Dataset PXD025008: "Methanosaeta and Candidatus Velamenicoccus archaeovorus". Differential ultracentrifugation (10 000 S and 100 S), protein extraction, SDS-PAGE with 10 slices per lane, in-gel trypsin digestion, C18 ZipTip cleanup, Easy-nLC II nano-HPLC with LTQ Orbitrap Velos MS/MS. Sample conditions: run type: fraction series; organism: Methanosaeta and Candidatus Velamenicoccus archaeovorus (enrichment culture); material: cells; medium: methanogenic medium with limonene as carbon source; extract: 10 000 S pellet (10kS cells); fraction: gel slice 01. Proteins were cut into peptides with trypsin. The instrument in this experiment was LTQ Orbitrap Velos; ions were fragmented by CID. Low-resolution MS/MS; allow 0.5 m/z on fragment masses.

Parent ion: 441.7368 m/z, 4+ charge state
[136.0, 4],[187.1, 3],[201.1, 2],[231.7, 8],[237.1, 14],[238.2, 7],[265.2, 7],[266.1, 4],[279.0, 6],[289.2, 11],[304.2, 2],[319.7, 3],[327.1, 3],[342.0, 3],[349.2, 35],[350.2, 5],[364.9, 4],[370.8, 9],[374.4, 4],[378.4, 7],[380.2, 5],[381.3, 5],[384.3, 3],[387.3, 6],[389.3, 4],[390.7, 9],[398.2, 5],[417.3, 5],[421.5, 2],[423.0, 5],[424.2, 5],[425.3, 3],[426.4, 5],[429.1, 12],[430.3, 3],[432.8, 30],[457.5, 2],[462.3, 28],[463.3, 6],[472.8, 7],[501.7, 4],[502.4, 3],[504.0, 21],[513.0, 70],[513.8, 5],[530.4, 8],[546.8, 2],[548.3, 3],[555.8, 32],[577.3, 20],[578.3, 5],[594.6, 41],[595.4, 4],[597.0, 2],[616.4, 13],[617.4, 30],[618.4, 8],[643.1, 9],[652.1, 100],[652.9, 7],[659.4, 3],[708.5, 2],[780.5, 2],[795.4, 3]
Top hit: IRDITRPATYDISDK 99%
Calculated mass: 1762.9214 Da; Precursor mass error: -1.8 ppm; Backbone bonds with an ion: 4 of 14; Precursor neutral mass: 1762.918 Da; Residues whose order the peaks leave open: I1-T9, S13-K15
Peak annotations:
[136.0, 4] (?),[187.1, 3] (?),[201.1, 2] (?),[231.7, 8] (?),[237.1, 14] (?),[238.2, 7] (?),[265.2, 7] (?),[266.1, 4] (?),[279.0, 6] (?),[289.2, 11] (y5++),[304.2, 2] (?),[319.7, 3] (?),[327.1, 3] (?),[342.0, 3] (?),[349.2, 35] (y3),[350.2, 5] (y3 isotope),[364.9, 4] (?),[370.8, 9] (y6++),[374.4, 4] (?),[378.4, 7] (?),[380.2, 5] (?),[381.3, 5] (?),[384.3, 3] (?),[387.3, 6] (?),[389.3, 4] (?),[390.7, 9] (?),[398.2, 5] (?),[417.3, 5] (?),[421.5, 2] (?),[423.0, 5] (?),[424.2, 5] (?),[425.3, 3] (?),[426.4, 5] (?),[429.1, 12] (?),[430.3, 3] (?),[432.8, 30] (?),[457.5, 2] (?),[462.3, 28] (y4),[463.3, 6] (y4 isotope),[472.8, 7] (?),[501.7, 4] (?),[502.4, 3] (?),[504.0, 21] (b9-H2O++),[513.0, 70] (b9++),[513.8, 5] (?),[530.4, 8] (?),[546.8, 2] (?),[548.3, 3] (?),[555.8, 32] (?),[577.3, 20] (y5),[578.3, 5] (y5 isotope),[594.6, 41] (b10++),[595.4, 4] (?),[597.0, 2] (?),[616.4, 13] (?),[617.4, 30] (?),[618.4, 8] (?),[643.1, 9] (b11-H2O++),[652.1, 100] (b11++),[652.9, 7] (?),[659.4, 3] (?),[708.5, 2] (?),[780.5, 2] (?),[795.4, 3] (?)